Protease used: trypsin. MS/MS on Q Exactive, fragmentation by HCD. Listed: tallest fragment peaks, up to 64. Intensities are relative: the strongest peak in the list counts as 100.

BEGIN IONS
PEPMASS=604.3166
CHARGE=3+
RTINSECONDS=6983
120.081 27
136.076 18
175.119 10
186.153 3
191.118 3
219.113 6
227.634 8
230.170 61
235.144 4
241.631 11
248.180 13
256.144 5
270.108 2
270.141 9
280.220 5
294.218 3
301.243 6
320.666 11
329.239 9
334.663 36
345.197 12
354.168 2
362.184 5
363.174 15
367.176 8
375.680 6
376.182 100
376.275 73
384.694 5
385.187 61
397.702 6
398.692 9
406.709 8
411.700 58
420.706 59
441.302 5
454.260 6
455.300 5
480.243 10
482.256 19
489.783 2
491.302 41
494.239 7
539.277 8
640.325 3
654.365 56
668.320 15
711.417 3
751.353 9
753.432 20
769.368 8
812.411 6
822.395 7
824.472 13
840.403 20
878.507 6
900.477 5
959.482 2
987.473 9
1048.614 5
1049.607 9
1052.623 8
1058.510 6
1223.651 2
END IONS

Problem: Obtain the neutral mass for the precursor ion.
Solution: Multiplying (m/z − 1.00728) by 3 gives a neutral mass of 1809.928 Da.

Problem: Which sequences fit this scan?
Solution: [+229.1629]-DHGETAFAVYDK[+229.1629]
Reliability: firm

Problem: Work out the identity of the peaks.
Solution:
- 376.275: y1
- 491.302: y2
- 654.365: y3
- 753.432: y4
- 824.472: y5
- 345.197: b1
- 482.256: b2
- 241.631: b2^2
- 539.277: b3
- 270.141: b3^2
- 668.320: b4
- 334.663: b4^2
- 769.368: b5
- 385.187: b5^2
- 840.403: b6
- 420.706: b6^2
- 987.473: b7
- 494.239: b7^2
- 1058.510: b8
- 751.353: b5-H2O
- 376.182: b5-H2O^2
- 822.395: b6-H2O
- 411.700: b6-H2O^2
- 454.260: a2
- 640.325: a4
- 812.411: a6
- 959.482: a7
- 191.118: internal AF-CO
- 219.113: internal AF
- 120.081: imm F
- 136.076: imm Y
- 230.170: tag ion

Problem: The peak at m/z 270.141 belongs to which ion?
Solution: The peak at m/z 270.141 is the ion b3^2, which here means the first 3 residues (DHG), charge 2+.